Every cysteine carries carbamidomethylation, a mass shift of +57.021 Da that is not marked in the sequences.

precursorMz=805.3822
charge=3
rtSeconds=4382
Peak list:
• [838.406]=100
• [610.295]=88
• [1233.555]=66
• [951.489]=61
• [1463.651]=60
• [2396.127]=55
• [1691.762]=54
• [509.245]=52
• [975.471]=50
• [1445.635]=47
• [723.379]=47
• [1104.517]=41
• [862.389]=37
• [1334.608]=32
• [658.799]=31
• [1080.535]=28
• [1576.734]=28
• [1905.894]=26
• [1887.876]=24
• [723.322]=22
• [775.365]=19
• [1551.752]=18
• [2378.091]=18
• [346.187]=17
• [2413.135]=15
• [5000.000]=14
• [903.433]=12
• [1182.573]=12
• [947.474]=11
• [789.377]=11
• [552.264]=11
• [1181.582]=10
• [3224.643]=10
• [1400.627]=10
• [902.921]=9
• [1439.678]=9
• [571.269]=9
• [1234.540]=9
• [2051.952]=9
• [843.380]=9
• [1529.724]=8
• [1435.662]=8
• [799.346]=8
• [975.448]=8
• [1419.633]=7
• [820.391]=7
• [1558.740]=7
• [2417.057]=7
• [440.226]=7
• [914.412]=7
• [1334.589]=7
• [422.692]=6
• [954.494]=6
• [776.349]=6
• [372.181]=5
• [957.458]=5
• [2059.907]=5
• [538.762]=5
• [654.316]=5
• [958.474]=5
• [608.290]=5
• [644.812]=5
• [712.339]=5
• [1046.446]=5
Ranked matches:
* RPGEMGFSIEETELDLTYGNR | 0.99
PTMs: none
Molecular formula: C103H160N28O37S
Theoretical neutral mass: 2413.1220 Da
Mass error: +1.2 ppm
Explained intensity: 76%
Bonds covered: 14 of 20
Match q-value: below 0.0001
Fragment matches:
  346.19 y3
  509.25 y4
  610.30 y5
  723.38 y6
  838.41 y7
  951.49 y8
  1080.54 y9
  1181.58 y10
  1439.68 y12
  820.39 y14++
  440.23 b4
  571.27 b5
  775.37 b7
  862.39 b8
  975.47 b9
  1104.52 b10
  1233.56 b11
  1334.61 b12
  1463.65 b13
  1576.73 b14
  1691.76 b15
  902.92 b16++
  1905.89 b17
  422.69 b8-H2O++
  957.46 b9-H2O
  658.80 b12-H2O++
  1445.64 b13-H2O
  723.32 b13-H2O++
  1887.88 b17-H2O
  947.47 a9
  1435.66 a13

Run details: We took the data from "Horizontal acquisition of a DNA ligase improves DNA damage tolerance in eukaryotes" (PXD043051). The sample was prepared from Adineta vaga. Conditions of this sample: material: whole animal soluble protein extract. Enzyme used for proteolysis: trypsin. The measurements were made on timsTOF Pro.